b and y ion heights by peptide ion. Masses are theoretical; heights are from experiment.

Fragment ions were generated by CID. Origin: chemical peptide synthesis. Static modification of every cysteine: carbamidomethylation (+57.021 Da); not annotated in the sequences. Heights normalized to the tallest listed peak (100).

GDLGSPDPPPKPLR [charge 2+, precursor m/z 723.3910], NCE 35
286.140	1	b3
288.203	1	y2
343.161	1	b4
385.256	2	y3
402.758	5	y7++
430.193	21	b5
460.272	1	y8++
508.798	1	y9++
513.351	1	y4
527.246	1	b6
531.267	1	b11++
552.314	1	y10++
610.404	2	y5
636.335	1	b13++
637.367	3	y12++
642.273	42	b7
694.880	10	y13++
707.456	1	y6
739.326	1	b8
804.509	100	y7
836.378	1	b9
919.536	1	y8
933.431	1	b10
1016.589	1	y9
1061.526	1	b11
1103.621	1	y10
1158.579	1	b12
1160.642	1	y11
1271.663	1	b13

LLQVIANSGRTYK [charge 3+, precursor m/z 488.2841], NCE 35
147.113	1	y1
155.592	1	y2++
206.116	1	y3++
227.175	20	b2
284.166	1	y4++
310.176	1	y2
312.677	1	y5++
355.234	7	b3
356.193	2	y6++
411.224	1	y3
413.214	22	y7++
448.733	7	y8++
454.302	6	b4
505.275	17	y9++
526.814	1	b10++
554.809	36	y10++
567.325	2	y4
567.386	2	b5
577.338	1	b11++
618.838	100	y11++
624.346	1	y5
638.424	5	b6
658.870	3	b12++
675.380	13	y12++
711.378	1	y6
752.466	1	b7
825.421	1	y7
896.458	1	y8
896.520	1	b9
1052.621	1	b10
1153.669	1	b11

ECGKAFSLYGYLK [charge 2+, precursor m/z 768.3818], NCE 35
260.197	7	y2
290.081	4	b2
347.102	2	b3
347.155	2	b6++
390.671	1	b7++
422.234	1	y7++
423.260	6	y3
475.197	2	b4
480.282	20	y4
531.287	1	y9++
546.234	7	b5
557.255	2	b10++
595.334	6	y10++
623.845	25	y11++
638.787	3	b11++
643.345	24	y5
693.302	11	b6
695.329	6	b12++
703.860	36	y12++
756.429	13	y6
780.334	1	b7
843.461	49	y7
893.419	4	b8
990.529	71	y8
1056.482	5	b9
1061.567	100	y9
1113.503	4	b10
1189.662	4	y10
1246.683	22	y11
1276.567	7	b11
1389.651	13	b12
1406.714	1	y12

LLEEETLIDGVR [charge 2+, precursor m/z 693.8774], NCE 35
227.175	14	b2
274.187	3	y2
331.209	43	y3
356.218	13	b3
387.229	1	y7++
446.236	99	y4
451.751	1	y8++
485.261	17	b4
516.272	1	y9++
559.320	100	y5
580.793	28	y10++
614.303	26	b5
637.335	12	y11++
672.404	47	y6
715.351	18	b6
773.452	74	y7
828.435	53	b7
902.494	39	y8
941.519	52	b8
1031.537	54	y9
1056.546	26	b9
1113.567	4	b10
1160.579	68	y10
1212.636	21	b11
1273.663	1	y11

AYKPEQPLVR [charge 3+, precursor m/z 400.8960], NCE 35
175.119	2	y1
182.105	1	b3++
194.139	1	y3++
230.631	1	b4++
235.108	14	b2
242.666	29	y4++
274.187	5	y2
295.153	1	b5++
306.695	1	y5++
359.182	69	b6++
363.203	1	b3
371.216	1	y6++
387.271	5	y3
407.708	1	b7++
419.743	2	y7++
460.255	1	b4
464.250	2	b8++
483.790	44	y8++
484.324	100	y4
513.785	1	b9++
565.322	6	y9++
589.298	4	b5
612.383	1	y5
717.357	11	b6
741.425	1	y6
838.478	1	y7
927.493	1	b8

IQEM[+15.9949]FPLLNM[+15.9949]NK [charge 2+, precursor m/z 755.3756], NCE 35
242.150	6	b2
261.156	2	y2
371.193	7	b3
374.705	1	y6++
408.191	8	y3
518.228	13	b4
522.234	51	y4
570.283	3	y9++
635.318	47	y5
665.296	36	b5
698.834	22	y11++
748.402	6	y6
762.349	1	b6
845.455	100	y7
875.433	21	b7
988.517	35	b8
992.523	29	y8
1102.560	7	b9
1139.559	16	y9
1249.596	3	b10
1268.601	49	y10
1363.638	3	b11

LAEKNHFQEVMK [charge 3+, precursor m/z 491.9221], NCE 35
147.113	3	y1
185.128	12	b2
189.114	1	y3++
278.153	3	y2
314.171	2	b3
347.188	10	b6++
377.222	6	y3
391.199	15	y6++
420.722	8	b7++
442.266	3	b4
459.729	5	y7++
484.751	3	b8++
506.264	7	y4
516.750	8	y8++
549.272	11	b9++
556.309	2	b5
580.798	12	y9++
598.807	11	b10++
634.323	15	y5
645.319	89	y10++
664.327	25	b11++
680.838	100	y11++
693.368	10	b6
781.391	11	y6
840.436	1	b7
918.450	2	y7
968.495	1	b8
1032.493	2	y8
1097.537	1	b9
1196.606	1	b10

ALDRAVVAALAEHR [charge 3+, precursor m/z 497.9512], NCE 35
156.593	5	y2++
175.119	8	y1
185.128	4	b2
221.114	1	y3++
256.632	10	y4++
264.150	1	b5++
300.155	1	b3
312.178	33	y2
313.174	32	y5++
348.693	27	y6++
363.219	6	b7++
384.212	36	y7++
398.737	42	b8++
434.256	48	b9++
441.220	54	y3
456.257	4	b4
483.280	13	y9++
490.798	6	b10++
512.258	100	y4
526.317	7	b11++
527.294	4	b5
590.838	2	b12++
625.342	50	y5
626.362	44	b6
654.363	12	y12++
659.367	15	b13++
696.379	32	y6
725.430	23	b7
767.416	16	y7
796.468	28	b8
866.484	3	y8
867.505	49	b9
965.553	1	y9
980.589	7	b10
1051.626	2	b11
1180.668	3	b12

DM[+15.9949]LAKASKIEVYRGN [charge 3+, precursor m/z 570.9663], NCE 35
190.082	1	y2
255.127	1	y4++
263.070	28	b2
288.147	1	b5++
304.661	2	y5++
346.183	4	y3
367.181	1	b7++
369.182	1	y6++
376.154	15	b3
425.725	11	y7++
431.229	9	b8++
447.191	18	b4
487.771	33	b9++
489.772	10	y8++
509.247	39	y4
533.288	100	y9++
552.292	21	b10++
575.286	2	b5
601.826	8	b11++
608.315	61	y5
632.854	20	y11++
646.323	6	b6
668.373	54	y12++
724.915	74	y13++
733.355	14	b7
737.358	85	y6
761.408	2	b13++
789.919	4	b14++
798.432	5	y14++
850.442	24	y7
861.450	30	b8
974.534	1	b9
978.537	1	y8
1065.569	1	y9
1103.577	1	b10
1136.606	1	y10
1202.645	1	b11